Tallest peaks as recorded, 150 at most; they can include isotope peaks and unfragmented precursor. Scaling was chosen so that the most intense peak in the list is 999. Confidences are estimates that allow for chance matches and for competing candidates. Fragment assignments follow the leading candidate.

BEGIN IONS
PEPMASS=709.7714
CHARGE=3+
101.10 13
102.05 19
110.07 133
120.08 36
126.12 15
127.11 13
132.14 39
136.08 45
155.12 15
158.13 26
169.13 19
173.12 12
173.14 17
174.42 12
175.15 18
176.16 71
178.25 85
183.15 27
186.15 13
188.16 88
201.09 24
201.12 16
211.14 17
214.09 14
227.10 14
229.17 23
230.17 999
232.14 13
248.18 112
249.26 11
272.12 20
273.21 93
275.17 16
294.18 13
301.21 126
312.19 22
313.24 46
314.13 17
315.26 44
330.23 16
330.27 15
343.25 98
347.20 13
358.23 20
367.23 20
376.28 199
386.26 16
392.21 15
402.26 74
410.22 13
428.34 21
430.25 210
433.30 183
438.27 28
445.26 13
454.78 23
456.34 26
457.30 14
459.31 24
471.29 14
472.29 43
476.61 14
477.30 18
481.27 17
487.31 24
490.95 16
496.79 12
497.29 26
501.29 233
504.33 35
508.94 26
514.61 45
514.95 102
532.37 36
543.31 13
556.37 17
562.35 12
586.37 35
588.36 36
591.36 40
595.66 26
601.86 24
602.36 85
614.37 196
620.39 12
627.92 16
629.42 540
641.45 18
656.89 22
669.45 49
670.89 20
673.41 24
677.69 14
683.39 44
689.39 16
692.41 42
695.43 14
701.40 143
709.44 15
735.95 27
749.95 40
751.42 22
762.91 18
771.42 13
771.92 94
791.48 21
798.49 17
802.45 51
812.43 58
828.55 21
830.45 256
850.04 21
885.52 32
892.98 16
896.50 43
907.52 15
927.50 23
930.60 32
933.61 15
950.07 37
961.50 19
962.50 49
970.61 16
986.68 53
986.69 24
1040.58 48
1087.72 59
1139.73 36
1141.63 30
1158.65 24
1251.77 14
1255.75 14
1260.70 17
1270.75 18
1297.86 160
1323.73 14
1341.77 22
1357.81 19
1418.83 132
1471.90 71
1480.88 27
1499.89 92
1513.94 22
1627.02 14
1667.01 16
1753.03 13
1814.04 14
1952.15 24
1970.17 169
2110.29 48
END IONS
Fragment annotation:
| m/z | ion |
|---|---|
| 230.17 | tag ion |
| 629.42 | y4 |
| 830.45 | b6 |
| 501.29 | b3 |
| 430.25 | b2 |
| 376.28 | y1 |
| 614.37 | b4 |
| 433.30 | y2 |
| 1297.86 | y8 |
| 701.40 | b5 |
| 301.21 | b1 |
| 273.21 | a1 |
| 402.26 | a2 |
| 1087.72 | y6 |
| 812.43 | b6-H2O |
| 986.68 | y5 |
| 802.45 | a6 |
| 669.45 | internal PLTK[TMT6plex] |
| 1040.58 | b8 |
| 683.39 | b5-H2O |
| 749.95 | b10^2 |
| 532.37 | y3 |
| 586.37 | a4 |
| 1141.63 | b9 |
| 1480.88 | b10-H2O |
| 201.09 | internal EA |
| 459.31 | internal TK[TMT6plex] |
| 673.41 | a5 |
| 927.50 | b7 |
| 1513.94 | y10 |
| 312.19 | internal PLT |
| 211.14 | internal PL |
| 314.13 | internal SEP |
| 556.37 | internal TK[TMT6plex]P |
| 201.12 | internal LS |
| 126.12 | tag reporter |
| 1627.02 | y11 |
| 227.10 | internal EP |
| 294.18 | internal PLT-H2O |
Rank 1: [TMT6plex]-AEALSEPLTK[TMT6plex]PVGK[TMT6plex]
Confidence: 99%
Other contenders: none
Modifications: a TMT 6/10/11-plex tag on the N-terminus, a TMT 6/10/11-plex tag on K10 and a TMT 6/10/11-plex tag on K14
Elemental formula: C88[13C]12H170N19[15N]3O27
Share of listed intensity explained: 55%
Cleavages seen: 13 of 13
Taxon: Homo sapiens
Neutral mass: 2126.292 Da

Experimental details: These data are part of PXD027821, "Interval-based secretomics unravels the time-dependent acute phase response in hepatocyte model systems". This sample is of Homo sapiens origin. Conditions of this sample: material: secretome (cell culture supernatant). Protease: trypsin. MS instrument: Q Exactive.